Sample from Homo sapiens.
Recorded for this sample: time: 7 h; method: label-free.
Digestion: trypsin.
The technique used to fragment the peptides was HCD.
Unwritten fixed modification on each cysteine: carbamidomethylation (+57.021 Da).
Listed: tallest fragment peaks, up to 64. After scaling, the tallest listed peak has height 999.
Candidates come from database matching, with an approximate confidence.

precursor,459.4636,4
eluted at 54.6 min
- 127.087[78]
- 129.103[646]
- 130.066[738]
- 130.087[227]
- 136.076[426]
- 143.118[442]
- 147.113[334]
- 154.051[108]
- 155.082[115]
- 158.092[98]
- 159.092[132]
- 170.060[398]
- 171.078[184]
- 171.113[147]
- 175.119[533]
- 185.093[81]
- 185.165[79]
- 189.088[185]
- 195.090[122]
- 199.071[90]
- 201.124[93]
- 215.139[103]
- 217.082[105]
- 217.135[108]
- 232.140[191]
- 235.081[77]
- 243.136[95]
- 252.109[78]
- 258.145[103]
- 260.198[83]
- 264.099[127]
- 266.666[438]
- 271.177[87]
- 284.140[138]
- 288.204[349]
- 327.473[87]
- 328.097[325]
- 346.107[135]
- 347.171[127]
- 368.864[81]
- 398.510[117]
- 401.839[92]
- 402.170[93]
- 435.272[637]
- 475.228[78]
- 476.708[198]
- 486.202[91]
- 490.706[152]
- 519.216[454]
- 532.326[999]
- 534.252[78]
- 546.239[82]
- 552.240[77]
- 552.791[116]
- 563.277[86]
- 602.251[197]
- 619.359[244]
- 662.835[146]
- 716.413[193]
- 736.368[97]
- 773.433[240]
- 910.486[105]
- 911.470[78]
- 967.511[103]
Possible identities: {"ESM[Oxidation]FGYHGHGPSPFLR": 0.99}
Formula: C83H115N23O23S
Bonds covered: 13 of 15
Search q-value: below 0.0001
Taxon: Homo sapiens
Neutral mass: 1833.825 Da
What each peak is:
- 127.087[78] = internal-GP-CO
- 129.103[646] = unassigned
- 130.066[738] = unassigned
- 130.087[227] = unassigned
- 136.076[426] = Imm-Y
- 143.118[442] = unassigned
- 147.113[334] = unassigned
- 154.051[108] = unassigned
- 155.082[115] = internal-GP
- 158.092[98] = y1-NH3
- 159.092[132] = unassigned
- 170.060[398] = unassigned
- 171.078[184] = unassigned
- 171.113[147] = unassigned
- 175.119[533] = y1
- 185.093[81] = internal-PS
- 185.165[79] = unassigned
- 189.088[185] = a2
- 195.090[122] = internal-HG
- 199.071[90] = b2-H2O
- 201.124[93] = unassigned
- 215.139[103] = unassigned
- 217.082[105] = b2
- 217.135[108] = unassigned
- 232.140[191] = unassigned
- 235.081[77] = unassigned
- 243.136[95] = unassigned
- 252.109[78] = internal-GHG
- 258.145[103] = unassigned
- 260.198[83] = unassigned
- 264.099[127] = unassigned
- 266.666[438] = y4++
- 271.177[87] = y2-NH3
- 284.140[138] = unassigned
- 288.204[349] = y2
- 327.473[87] = unassigned
- 328.097[325] = unassigned
- 346.107[135] = b3-H2O
- 347.171[127] = unassigned
- 368.864[81] = y10+++
- 398.510[117] = unassigned
- 401.839[92] = unassigned
- 402.170[93] = unassigned
- 435.272[637] = y3
- 475.228[78] = unassigned
- 476.708[198] = unassigned
- 486.202[91] = unassigned
- 490.706[152] = unassigned
- 519.216[454] = unassigned
- 532.326[999] = y4
- 534.252[78] = unassigned
- 546.239[82] = unassigned
- 552.240[77] = unassigned
- 552.791[116] = y10++
- 563.277[86] = unassigned
- 602.251[197] = unassigned
- 619.359[244] = y5
- 662.835[146] = y12++
- 716.413[193] = y6
- 736.368[97] = y13++
- 773.433[240] = y7
- 910.486[105] = y8
- 911.470[78] = unassigned
- 967.511[103] = y9